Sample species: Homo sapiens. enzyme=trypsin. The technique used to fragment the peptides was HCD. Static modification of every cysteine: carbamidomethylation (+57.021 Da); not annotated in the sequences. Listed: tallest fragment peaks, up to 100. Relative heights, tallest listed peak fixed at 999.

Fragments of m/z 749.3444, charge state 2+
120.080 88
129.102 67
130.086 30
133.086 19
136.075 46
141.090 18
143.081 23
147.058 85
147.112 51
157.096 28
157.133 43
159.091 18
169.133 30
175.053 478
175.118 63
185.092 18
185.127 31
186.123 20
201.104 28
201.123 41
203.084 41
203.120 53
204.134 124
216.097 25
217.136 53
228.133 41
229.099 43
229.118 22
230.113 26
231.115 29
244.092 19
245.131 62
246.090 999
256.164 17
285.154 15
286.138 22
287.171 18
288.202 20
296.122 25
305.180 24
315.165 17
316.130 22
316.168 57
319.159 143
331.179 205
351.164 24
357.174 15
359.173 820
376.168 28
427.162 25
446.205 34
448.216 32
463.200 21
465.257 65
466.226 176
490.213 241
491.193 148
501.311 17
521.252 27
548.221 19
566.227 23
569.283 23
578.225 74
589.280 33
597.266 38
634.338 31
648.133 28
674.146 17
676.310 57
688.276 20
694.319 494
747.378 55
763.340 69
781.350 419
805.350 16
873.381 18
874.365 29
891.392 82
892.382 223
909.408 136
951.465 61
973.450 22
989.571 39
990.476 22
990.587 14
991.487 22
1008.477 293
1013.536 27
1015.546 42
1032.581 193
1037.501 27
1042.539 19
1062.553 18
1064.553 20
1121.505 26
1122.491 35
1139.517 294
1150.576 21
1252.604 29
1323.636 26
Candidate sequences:
1) (+43.01)-MAIMVQSPMFDGK | 99%
Modified residues: carbamylation on the N-terminus; Calculated monoisotopic mass: 1496.6826 Da; Precursor error: -5.6 ppm; Cleavages seen: 12 of 12; From protein: Poly [ADP-ribose] polymerase 1 (PARP1, P09874); Residues: 35-47; Taxon: Homo sapiens
Annotated peaks:
147.112: y1
204.134: y2
319.159: y3
466.226: y4
597.266: y5
694.319: y6
781.350: y7
909.408: y8
1008.477: y9
1139.517: y10
1252.604: y11
1323.636: y12
175.053: b1
246.090: b2
359.173: b3
490.213: b4
589.280: b5
129.102: y1-18
130.086: y1-17
186.123: y2-18
448.216: y4-18
676.310: y6-18
763.340: y7-18
891.392: y8-18
892.382: y8-17
446.205: y8-18^2+
1121.505: y10-18
1122.491: y10-17
147.058: a1
331.179: a3
157.096: internal SP-28
157.133: internal AI-28
185.092: internal SP
185.127: internal AI
201.104: internal PM-28
203.120: internal MV-28
216.097: internal QS
217.136: internal IM-28
228.133: internal VQ
229.099: internal PM
231.115: internal MV
245.131: internal IM
315.165: internal VQS
316.130: internal SPM
316.168: internal AIM
376.168: internal PMF
463.200: internal SPMF
491.193: internal PMFD
120.080: imm. F